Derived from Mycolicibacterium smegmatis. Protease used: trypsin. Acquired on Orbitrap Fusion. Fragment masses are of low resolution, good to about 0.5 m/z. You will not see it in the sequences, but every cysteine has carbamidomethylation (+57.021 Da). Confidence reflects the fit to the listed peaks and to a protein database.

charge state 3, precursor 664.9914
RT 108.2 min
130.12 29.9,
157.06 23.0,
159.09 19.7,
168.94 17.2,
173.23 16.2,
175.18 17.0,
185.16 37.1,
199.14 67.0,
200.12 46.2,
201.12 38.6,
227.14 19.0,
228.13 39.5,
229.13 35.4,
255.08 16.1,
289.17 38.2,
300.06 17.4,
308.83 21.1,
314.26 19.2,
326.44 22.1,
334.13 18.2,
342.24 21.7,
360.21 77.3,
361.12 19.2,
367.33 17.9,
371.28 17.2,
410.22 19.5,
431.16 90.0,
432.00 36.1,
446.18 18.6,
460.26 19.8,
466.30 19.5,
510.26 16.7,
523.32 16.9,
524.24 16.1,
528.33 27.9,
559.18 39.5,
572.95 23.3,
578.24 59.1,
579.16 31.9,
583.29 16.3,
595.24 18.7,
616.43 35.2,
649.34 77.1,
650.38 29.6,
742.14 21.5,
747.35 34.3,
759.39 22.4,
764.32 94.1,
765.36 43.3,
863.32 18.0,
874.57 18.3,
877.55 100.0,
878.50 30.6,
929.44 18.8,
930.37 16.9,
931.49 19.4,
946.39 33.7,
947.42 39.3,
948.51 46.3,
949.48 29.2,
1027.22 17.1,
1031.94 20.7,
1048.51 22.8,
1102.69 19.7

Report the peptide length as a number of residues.
19 residues.

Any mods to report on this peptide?
No.

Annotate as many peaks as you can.
175.18 (y_1); 289.17 (y_3); 360.21 (y_4); 431.16 (y_5); 578.24 (y_6); 649.34 (y_7); 764.32 (y_8); 877.55 (y_9); 948.51 (y_10); 308.83 (b_5^2+); 747.35 (b_6); 946.39 (b_8); 523.32 (b_9^2+); 559.18 (b_10^2+); 342.24 (y_4-18); 931.49 (y_10-17); 929.44 (b_8-17); 460.26 (a_4); 159.09 (W immonium); 361.12 (y_4 M+1); 432.00 (y_5 M+1); 650.38 (y_7 M+1); 765.36 (y_8 M+1); 878.50 (y_9 M+1); 949.48 (y_10 M+1)

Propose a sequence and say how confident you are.
1. WTAEQMAQVALDAFAAGGR, probability 99%